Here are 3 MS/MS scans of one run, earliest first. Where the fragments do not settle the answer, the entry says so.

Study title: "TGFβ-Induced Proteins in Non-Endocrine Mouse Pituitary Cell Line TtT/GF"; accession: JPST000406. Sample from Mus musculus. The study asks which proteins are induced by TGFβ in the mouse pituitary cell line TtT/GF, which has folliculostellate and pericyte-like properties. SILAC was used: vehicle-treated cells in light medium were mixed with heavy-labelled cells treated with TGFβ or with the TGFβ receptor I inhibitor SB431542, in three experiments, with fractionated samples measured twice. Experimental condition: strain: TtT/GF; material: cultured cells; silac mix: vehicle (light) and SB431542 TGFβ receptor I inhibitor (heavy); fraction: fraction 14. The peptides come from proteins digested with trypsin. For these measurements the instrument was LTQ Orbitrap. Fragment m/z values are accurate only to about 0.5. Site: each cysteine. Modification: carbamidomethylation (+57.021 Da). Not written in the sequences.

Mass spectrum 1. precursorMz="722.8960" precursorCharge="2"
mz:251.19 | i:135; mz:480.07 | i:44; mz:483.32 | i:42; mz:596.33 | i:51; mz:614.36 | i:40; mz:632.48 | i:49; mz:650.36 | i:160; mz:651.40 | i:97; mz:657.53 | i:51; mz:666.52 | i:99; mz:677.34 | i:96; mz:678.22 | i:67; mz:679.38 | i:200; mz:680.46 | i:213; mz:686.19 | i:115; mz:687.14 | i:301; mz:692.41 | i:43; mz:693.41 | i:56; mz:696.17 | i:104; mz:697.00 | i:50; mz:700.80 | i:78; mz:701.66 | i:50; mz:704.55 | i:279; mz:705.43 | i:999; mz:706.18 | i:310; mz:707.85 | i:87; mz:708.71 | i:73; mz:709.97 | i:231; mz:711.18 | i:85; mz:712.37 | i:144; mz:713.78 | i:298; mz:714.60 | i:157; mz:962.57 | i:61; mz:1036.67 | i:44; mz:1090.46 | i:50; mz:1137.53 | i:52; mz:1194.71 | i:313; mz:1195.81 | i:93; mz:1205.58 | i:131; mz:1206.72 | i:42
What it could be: {"LHGTAQQLLQDSK[+6.0201]": 0.99}
Elemental formula: C55[13C]6H103N19O21 | Calculated monoisotopic mass: 1443.7777 Da | Explained intensity: 28% | From protein: Serine/threonine-protein kinase N2 (Pkn2, Q8BWW9) | Organism: Mus musculus | Stretches of unproven order: Q6-L8, S12-K13
Identified fragments: y11 1194.71 | p-H2O(2+) 713.78 | b2 251.19 | b11 1205.58 | y12(2+) 666.52 | y11+i 1195.81 | b9 962.57 | y10 1137.53 | y5 596.33 | y12-H2O(2+) 657.53 | b10 1090.46 | y9 1036.67 | b5 480.07 | y6-NH3 692.41 | y4 483.32 | b11+i 1206.72

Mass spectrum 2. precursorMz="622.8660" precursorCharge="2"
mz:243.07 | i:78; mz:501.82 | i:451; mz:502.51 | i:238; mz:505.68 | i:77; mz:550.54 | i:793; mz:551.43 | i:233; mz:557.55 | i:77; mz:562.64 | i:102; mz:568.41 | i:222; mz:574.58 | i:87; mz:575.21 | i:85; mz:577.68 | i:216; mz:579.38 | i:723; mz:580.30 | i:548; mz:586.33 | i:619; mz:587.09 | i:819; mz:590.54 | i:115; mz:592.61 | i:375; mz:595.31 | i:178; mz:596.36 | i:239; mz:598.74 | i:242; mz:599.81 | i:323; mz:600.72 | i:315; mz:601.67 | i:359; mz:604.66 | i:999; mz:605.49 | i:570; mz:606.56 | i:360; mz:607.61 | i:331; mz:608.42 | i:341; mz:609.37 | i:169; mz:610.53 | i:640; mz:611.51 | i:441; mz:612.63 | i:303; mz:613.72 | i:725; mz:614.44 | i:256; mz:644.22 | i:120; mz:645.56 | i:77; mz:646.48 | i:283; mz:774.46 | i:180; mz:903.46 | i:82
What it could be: none found

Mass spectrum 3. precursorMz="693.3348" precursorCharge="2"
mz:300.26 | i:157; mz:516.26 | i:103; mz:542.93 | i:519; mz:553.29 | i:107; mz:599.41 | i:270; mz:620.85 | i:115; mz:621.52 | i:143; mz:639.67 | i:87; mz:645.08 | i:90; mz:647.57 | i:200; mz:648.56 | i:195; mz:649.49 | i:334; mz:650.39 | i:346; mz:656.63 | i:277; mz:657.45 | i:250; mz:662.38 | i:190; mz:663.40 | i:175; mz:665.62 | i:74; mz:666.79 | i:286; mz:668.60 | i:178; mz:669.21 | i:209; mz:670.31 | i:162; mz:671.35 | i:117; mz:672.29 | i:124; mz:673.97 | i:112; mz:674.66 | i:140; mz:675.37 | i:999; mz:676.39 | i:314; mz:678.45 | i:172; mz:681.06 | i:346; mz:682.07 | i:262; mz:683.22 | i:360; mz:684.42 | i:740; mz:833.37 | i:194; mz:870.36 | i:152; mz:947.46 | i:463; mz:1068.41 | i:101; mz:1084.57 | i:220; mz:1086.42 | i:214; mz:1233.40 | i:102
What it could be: {"STLHNWMSEFK[+6.0201]": 0.99}
Elemental formula: C56[13C]6H90N16O18S | Calculated monoisotopic mass: 1384.6541 Da | Explained intensity: 37% | From protein: SWI/SNF-related matrix-associated actin-dependent regulator of chromatin subfamily A member 5 (Smarca5, Q91ZW3) | Organism: Mus musculus | Stretches of unproven order: S1-T2, S8-E9
Identified fragments: p-H2O(2+) 684.42 | y8(2+) 542.93 | y7 947.46 | y9(2+) 599.41 | y8 1084.57 | b9 1086.42 | y5 647.57 | y6 833.37 | y2 300.26 | b7 870.36 | b5 553.29 | y4 516.26 | b10 1233.40 | b9-H2O 1068.41